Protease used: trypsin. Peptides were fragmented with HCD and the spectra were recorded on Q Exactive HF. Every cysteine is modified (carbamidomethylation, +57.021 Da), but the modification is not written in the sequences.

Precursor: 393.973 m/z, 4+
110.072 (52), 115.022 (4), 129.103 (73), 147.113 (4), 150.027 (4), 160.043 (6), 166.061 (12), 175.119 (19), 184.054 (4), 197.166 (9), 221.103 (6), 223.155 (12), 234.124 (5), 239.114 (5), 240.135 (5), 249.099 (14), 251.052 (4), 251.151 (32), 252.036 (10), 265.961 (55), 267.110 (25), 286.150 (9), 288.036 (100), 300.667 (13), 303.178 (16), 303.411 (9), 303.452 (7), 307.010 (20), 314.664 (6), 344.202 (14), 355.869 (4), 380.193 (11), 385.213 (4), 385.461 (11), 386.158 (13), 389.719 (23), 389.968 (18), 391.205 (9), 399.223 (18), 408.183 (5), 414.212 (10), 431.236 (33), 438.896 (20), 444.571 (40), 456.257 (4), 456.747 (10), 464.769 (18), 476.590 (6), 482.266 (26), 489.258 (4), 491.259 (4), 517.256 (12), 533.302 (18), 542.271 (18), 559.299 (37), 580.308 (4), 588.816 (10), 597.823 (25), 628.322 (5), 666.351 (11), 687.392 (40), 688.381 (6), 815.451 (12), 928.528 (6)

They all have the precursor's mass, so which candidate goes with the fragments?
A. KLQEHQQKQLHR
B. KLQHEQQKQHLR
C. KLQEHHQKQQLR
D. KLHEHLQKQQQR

D fits best.

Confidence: confident, 99%
What each peak is:
110.072: imm H
175.119: y1+
223.155: int(LH-CO)
239.114: int(HE-CO)
249.099: int(HE-H2O)
251.151: int(LH)
267.110: int(HE)
286.150: y2-NH3+
303.178: y2+
314.664: b5-NH3++
344.202: y5++
355.869: y8+++
380.193: int(LHE)
389.719: parent-NH3++++
389.968: parent-NH3++++ M+1
414.212: y3-NH3+
431.236: y3+
444.571: y10+++
456.257: y7-NH3++
464.769: y7++
482.266: y11+++
491.259: b4-NH3+
517.256: int(LHEH)
533.302: y8++
542.271: y4-NH3+
559.299: y4+
588.816: y9-H2O++
597.823: y9++
628.322: b5-NH3+
666.351: y10++
687.392: y5+
815.451: y6+
928.528: y7+